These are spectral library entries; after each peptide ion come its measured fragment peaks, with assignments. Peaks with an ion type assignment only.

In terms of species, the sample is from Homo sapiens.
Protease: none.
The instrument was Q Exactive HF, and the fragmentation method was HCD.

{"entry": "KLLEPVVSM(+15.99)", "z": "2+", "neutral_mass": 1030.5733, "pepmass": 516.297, "ms2": {"253.086": [100, "y2"], "166.054": [80, "y1"], "86.097": [78, "imm L/I"], "72.082": [64, "imm V"], "84.082": [55, "imm K-NH3"], "189.088": [33, "y2-CH4SO"], "296.198": [19, "internal PVV"], "197.129": [19, "internal PV"], "235.076": [14, "y2-H2O"], "680.437": [14, "b6"], "102.056": [14, "imm E"], "779.505": [13, "b7"], "484.314": [12, "b4"], "84.045": [11, "imm E-H2O"], "548.276": [9, "y5"], "243.135": [9, "internal LE"], "352.154": [9, "y3"], "169.134": [8, "internal PV-CO"]}}
Reliability: firm

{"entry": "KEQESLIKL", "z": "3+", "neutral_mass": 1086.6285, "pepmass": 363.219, "ms2": {"86.097": [100, "imm L/I"], "260.198": [44, "y2"], "84.082": [39, "imm K-NH3"], "102.056": [28, "imm E"], "373.282": [21, "y3"], "242.187": [19, "y2-H2O"], "84.045": [18, "imm E-H2O"], "386.205": [10, "b3"], "240.135": [9, "b2-H2O"], "173.129": [9, "internal SL-CO"], "486.367": [7, "y4"], "515.248": [7, "b4"], "132.103": [7, "y1"], "258.146": [7, "b2"], "368.195": [6, "b3-H2O"], "584.269": [6, "b5-H2O"], "258.110": [5, "internal EQ"], "243.171": [5, "y2-NH3"], "201.124": [4, "internal SL"], "101.108": [4, "a1"], "240.099": [4, "internal EQ-H2O"], "187.145": [4, "y3++"], "369.176": [4, "b3-NH3"], "602.281": [4, "b5"]}}
Reliability: firm

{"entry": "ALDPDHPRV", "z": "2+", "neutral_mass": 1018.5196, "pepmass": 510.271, "ms2": {"157.134": [100, "a2"], "360.694": [77, "y6++"], "72.082": [63, "imm V"], "720.382": [63, "y6"], "86.097": [61, "imm L/I"], "185.129": [54, "b2"], "508.301": [45, "y4"], "110.072": [41, "imm H"], "371.242": [31, "y3"], "418.208": [24, "y7++"], "351.689": [18, "y6-H2O++"], "835.409": [17, "y7"], "300.157": [16, "b3"], "254.654": [14, "y4++"], "229.119": [11, "internal LD"], "213.088": [10, "internal DP"], "623.327": [6, "y5"], "312.168": [6, "y5++"], "201.124": [5, "internal LD-CO"], "474.751": [5, "y8++"], "185.093": [5, "internal DP-CO"]}}
Reliability: firm